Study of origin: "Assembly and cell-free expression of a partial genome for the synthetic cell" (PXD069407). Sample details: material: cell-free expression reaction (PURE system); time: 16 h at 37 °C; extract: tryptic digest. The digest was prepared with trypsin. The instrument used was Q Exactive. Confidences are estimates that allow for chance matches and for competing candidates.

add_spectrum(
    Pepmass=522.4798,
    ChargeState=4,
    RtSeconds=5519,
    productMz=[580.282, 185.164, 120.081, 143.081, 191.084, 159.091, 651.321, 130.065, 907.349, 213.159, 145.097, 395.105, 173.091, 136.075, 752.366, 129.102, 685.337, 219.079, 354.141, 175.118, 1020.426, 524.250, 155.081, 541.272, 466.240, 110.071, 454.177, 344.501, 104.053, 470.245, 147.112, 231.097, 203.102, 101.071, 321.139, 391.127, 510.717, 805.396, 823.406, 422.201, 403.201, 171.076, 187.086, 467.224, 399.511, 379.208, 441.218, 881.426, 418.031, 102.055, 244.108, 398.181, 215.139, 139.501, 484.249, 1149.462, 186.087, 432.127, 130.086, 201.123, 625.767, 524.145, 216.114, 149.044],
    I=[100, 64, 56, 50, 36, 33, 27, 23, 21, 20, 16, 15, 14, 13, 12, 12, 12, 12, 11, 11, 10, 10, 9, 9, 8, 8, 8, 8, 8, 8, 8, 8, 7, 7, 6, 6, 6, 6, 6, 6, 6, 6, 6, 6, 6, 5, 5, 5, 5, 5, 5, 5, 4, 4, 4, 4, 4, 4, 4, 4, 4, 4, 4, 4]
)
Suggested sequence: VLSMGDFSTELC[+119.0041]GGTHASR
Posterior probability: 40%
Neutral mass: 2085.890 Da
Fragment matches: 102.055 E immonium, 104.053 M immonium, 110.071 H immonium, 120.081 F immonium, 175.118 y1, 185.164 a2, 213.159 b2, 391.127 internal-SMGD, 454.177 y8^2, 470.245 y4, 510.717 y9^2, 625.767 y11^2, 685.337 y7, 907.349 y8, 1020.426 y9, 1149.462 y10